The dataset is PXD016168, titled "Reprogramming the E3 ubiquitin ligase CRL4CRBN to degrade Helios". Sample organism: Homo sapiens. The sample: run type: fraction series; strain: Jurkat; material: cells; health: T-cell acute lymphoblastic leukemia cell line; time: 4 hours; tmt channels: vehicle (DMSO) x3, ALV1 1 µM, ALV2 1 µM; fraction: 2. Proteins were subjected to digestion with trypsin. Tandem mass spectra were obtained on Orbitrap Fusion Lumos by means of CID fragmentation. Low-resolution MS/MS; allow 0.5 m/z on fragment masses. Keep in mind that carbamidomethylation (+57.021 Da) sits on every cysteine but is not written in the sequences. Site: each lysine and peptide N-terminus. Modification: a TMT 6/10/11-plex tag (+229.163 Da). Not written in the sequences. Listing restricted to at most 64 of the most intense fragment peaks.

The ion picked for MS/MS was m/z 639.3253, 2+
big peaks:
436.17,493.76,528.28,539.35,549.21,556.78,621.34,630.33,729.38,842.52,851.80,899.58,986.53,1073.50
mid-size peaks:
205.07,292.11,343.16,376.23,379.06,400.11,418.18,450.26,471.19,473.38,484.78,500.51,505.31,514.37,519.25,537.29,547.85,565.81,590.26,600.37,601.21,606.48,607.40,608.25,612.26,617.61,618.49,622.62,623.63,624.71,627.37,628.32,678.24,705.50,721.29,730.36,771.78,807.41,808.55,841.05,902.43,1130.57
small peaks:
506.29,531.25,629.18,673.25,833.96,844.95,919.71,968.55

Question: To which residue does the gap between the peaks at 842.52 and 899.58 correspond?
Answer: Taking the difference yields 57.06, in agreement with glycine (G), residue mass 57.02.

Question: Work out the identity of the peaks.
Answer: 205.07 [y2] | 292.11 [y3] | 379.06 [y4] | 436.17 [y5] | 549.21 [y6] | 678.24 [y7] | 807.41 [y8] | 471.19 [b2] | 600.37 [b3] | 729.38 [b4] | 842.52 [b5] | 899.58 [b6] | 986.53 [b7] | 1073.50 [b8] | 1130.57 [b9] | 418.18 [y5-H2O] | 531.25 [y6-H2O] | 902.43 [y9-H2O] | 968.55 [b7-H2O] | 630.33 [precursor-H2O^2] | 601.21 [b3 isotope] | 730.36 [b4 isotope]

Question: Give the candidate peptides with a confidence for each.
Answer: QLEELGSSGE
Confidence in the match: confident, 99%

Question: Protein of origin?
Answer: Centrosomal protein of 83 kDa (CEP83, Q9Y592), residues 692 to 701.

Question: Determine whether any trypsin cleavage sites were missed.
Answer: None present.

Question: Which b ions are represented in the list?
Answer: b2, b3, b4, b5, b6, b7, b8 and b9.